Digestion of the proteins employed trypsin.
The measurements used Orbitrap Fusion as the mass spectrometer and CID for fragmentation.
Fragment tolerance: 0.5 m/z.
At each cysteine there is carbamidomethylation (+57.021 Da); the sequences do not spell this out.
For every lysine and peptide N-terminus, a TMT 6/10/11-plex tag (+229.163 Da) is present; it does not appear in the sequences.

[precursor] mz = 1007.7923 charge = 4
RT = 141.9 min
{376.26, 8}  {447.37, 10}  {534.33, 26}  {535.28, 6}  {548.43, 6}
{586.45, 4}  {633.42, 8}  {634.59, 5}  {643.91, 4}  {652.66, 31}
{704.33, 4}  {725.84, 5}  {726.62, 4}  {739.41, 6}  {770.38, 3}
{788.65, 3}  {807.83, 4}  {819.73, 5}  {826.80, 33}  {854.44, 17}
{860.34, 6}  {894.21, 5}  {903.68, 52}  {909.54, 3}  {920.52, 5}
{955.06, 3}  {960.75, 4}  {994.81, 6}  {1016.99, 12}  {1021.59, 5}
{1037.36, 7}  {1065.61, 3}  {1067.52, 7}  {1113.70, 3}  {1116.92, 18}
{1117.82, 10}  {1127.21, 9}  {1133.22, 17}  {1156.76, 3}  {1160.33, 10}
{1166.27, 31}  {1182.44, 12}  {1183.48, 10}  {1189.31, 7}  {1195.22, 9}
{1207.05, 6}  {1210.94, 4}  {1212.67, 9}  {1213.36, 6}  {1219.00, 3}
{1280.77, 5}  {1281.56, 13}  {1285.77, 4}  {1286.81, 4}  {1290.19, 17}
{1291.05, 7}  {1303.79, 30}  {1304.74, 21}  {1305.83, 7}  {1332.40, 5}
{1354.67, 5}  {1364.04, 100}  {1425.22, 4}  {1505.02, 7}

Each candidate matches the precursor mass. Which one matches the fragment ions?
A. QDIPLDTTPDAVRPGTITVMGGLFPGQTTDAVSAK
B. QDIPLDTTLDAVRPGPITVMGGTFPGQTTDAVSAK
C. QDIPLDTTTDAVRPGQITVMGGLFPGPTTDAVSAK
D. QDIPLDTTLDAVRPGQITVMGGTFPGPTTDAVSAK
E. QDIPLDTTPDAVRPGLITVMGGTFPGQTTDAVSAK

E

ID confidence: 99%
Fragment ions:
ion	m/z
y1	376.26
y2	447.37
y3	534.33
y4	633.42
y5	704.33
y7	920.52
y8	1021.59
y11	1303.79
y11 2+	652.66
y22 2+	1189.31
b3	586.45
b8	1113.70
b13 2+	826.80
b15 2+	903.68
b17 2+	1016.99
b19 2+	1116.92
b20 2+	1182.44
y11-H2O	1285.77
b23-H2O 2+	1280.77
y3 isotope	535.28
y11-H2O isotope	1286.81
y11 isotope	1304.74